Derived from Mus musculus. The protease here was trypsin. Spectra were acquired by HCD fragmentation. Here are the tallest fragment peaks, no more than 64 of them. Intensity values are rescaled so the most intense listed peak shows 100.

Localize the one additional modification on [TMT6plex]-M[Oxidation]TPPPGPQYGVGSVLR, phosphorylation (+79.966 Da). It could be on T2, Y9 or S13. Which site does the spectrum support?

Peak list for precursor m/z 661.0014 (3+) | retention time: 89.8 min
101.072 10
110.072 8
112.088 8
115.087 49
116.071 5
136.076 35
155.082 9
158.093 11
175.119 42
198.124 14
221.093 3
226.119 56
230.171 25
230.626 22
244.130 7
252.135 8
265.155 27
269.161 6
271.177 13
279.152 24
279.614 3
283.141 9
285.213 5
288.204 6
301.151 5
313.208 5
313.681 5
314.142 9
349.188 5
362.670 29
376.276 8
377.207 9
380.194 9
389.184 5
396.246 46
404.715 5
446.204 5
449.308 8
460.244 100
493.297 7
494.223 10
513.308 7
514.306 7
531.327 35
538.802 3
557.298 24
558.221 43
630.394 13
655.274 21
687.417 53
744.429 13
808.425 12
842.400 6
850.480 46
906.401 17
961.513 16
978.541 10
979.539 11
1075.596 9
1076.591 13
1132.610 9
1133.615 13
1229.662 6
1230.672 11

The site is T2: [TMT6plex]-M[Oxidation]T[Phospho]PPPGPQYGVGSVLR. Judged by b2 at 558.221, b3 at 655.274 and y8 at 850.480, the fit is to T2 and not to Y9. b2 at 558.221, y7 at 687.417 and y8 at 850.480 can be matched with the modification on T2, but not with it on S13.

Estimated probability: 99%
Assignments:
ion	m/z
immonium Q	101.07
immonium R-NH3	112.09
immonium Y	136.08
int. PG	155.08
y1-NH3	158.09
y1	175.12
int. PQ-CO	198.12
int. YG	221.09
int. PQ	226.12
whole tag	230.17
int. VGS	244.13
int. PPG	252.14
y2-NH3	271.18
int. GPQ	283.14
y2	288.20
int. GVGS	301.15
int. PPPG	349.19
b1	377.21
int. PGPQ	380.19
int. PQY	389.18
int. GPQY	446.20
b2-H3PO4	460.24
b2-CH4SO	494.22
y5	531.33
b3-H3PO4	557.30
b2	558.22
y6	630.39
b3	655.27
y7	687.42
b6-H3PO4	808.43
b6-CH4SO	842.40
y8	850.48
b6	906.40
y9-NH3	961.51
y9	978.54
y9 M+1	979.54
y10	1075.60
y11	1132.61
y12	1229.66